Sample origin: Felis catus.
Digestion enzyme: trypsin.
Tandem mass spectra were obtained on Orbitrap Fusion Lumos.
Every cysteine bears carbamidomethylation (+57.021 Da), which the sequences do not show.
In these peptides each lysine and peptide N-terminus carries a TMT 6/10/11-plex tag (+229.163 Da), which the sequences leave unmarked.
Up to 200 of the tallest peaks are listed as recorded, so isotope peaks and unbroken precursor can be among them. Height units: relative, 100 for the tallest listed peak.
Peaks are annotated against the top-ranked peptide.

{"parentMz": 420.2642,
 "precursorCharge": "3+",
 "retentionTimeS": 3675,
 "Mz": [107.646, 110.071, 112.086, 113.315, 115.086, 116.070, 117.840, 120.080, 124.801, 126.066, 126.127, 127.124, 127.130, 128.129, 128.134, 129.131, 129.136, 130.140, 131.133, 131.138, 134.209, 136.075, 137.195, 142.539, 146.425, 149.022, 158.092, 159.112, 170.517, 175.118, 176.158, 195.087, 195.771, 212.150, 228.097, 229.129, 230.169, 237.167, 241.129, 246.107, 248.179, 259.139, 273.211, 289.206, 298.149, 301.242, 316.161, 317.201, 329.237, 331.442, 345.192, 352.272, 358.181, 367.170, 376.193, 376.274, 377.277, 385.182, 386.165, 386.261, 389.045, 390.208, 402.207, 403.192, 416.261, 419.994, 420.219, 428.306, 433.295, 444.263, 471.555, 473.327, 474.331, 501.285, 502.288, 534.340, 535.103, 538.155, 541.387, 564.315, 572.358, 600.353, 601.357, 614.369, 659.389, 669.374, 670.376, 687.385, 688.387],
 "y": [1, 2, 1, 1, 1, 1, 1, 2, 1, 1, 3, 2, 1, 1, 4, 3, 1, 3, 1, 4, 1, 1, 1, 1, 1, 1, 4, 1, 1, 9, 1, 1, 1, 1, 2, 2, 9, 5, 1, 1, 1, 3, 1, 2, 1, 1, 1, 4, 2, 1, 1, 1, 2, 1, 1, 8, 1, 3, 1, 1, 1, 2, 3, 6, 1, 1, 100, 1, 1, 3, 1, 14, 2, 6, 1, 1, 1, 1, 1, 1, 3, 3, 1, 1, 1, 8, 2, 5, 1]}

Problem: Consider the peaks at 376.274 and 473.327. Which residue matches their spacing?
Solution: The distance between the peaks is 97.053, which fits the residue mass of proline (P), 97.053.

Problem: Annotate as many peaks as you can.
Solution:
m/z 376.274: y1 +K
m/z 473.327: y2 +P
m/z 237.167: y2²⁺
m/z 329.237: b1 +V
m/z 444.263: b2 +D
m/z 501.285: b3 +G
m/z 600.353: b4 +V
m/z 687.385: b5 +S
m/z 669.374: b5-H2O
m/z 301.242: a1
m/z 572.358: a4
m/z 659.389: a5
m/z 230.169: tag ion
m/z 126.127: reporter ion
m/z 127.124: reporter ion
m/z 127.130: reporter ion
m/z 128.129: reporter ion
m/z 128.134: reporter ion
m/z 129.131: reporter ion
m/z 129.136: reporter ion
m/z 130.140: reporter ion
m/z 131.133: reporter ion
m/z 131.138: reporter ion
m/z 377.277: y1 13C
m/z 474.331: y2 13C
m/z 502.288: b3 13C
m/z 601.357: b4 13C
m/z 670.376: b5-H2O 13C
m/z 688.387: b5 13C

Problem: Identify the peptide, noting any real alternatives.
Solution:
#1 VDGVSVPK: very high